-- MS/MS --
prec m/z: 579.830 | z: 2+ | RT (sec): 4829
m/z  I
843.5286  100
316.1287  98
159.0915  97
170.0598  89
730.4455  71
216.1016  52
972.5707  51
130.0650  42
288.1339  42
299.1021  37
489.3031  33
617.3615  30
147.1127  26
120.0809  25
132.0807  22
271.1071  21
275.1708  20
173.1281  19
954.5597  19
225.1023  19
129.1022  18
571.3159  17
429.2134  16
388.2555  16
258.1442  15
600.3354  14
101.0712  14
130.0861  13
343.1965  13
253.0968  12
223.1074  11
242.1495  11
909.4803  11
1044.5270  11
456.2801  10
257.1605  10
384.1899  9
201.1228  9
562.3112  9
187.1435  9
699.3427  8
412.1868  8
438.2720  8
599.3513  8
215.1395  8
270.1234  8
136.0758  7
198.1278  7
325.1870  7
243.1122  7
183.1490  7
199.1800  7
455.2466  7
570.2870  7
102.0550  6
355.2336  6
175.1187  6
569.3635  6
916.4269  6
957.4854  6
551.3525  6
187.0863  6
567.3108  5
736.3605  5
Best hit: WEILQTLQK 0.99
PTMs: none
Calculated monoisotopic mass: 1157.6445 Da
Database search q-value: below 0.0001
Matched peaks:
ion	m/z
immonium Q	101.0712
immonium E	102.0550
y1-H2O	129.1022
y1-NH3	130.0861
y1	147.1127
immonium W	159.0915
TL-CO internal	187.1435
TL internal	215.1395
LQ internal	242.1495
y2-H2O	257.1605
y2-NH3	258.1442
y2	275.1708
a2	288.1339
b2	316.1287
LQT-H2O internal	325.1870
LQT internal	343.1965
ILQ internal	355.2336
y3	388.2555
b3	429.2134
ILQT internal	456.2801
y4	489.3031
precursor-NH3²⁺	571.3159
y5-H2O	599.3513
y5-NH3	600.3354
y5	617.3615
y6	730.4455
y7	843.5286
y8-H2O	954.5597
y8	972.5707

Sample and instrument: Sample organism: Marchantia polymorpha. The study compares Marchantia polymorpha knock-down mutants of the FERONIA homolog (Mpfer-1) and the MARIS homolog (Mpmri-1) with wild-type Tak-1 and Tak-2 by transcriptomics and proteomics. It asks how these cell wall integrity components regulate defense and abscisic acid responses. The enzyme used for digestion was trypsin. Recorded with HCD fragmentation (instrument: Q Exactive Plus).